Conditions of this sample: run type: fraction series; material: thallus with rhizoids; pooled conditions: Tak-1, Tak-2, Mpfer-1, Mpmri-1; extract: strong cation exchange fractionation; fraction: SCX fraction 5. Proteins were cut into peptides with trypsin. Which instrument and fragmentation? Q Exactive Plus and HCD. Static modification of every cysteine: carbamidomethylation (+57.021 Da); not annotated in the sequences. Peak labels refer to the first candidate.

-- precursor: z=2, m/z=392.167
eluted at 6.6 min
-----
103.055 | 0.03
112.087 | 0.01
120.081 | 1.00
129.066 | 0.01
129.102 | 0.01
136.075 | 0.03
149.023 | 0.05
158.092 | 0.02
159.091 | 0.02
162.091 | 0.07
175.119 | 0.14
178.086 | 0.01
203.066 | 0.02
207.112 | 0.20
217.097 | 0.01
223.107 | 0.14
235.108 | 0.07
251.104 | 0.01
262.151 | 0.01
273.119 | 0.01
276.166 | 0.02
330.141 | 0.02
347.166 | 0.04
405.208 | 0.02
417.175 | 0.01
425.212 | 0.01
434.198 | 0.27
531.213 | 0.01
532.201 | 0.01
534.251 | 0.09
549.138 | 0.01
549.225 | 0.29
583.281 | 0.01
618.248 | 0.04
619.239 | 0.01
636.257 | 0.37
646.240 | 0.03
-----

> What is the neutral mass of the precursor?
782.319 Da. Working: subtract the proton mass 1.00728 from the m/z, then multiply by 2.

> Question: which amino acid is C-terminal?
Arginine (R).

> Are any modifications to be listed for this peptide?
No.

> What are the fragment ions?
112.09 imm. R-NH3; 120.08 imm. F; 158.09 y1-NH3; 175.12 y1; 203.07 int(SD); 207.11 a2; 217.10 b2-H2O; 235.11 b2; 273.12 y2-NH3; 330.14 y3-NH3; 347.17 y3; 417.18 y4-NH3; 434.20 y4; 531.21 y5-H2O; 532.20 y5-NH3; 549.23 y5; 618.25 y6-H2O; 636.26 y6

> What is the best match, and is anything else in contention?
  FSDSGDR, near certain, 99%

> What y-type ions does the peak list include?
y1, y3, y4, y5 and y6.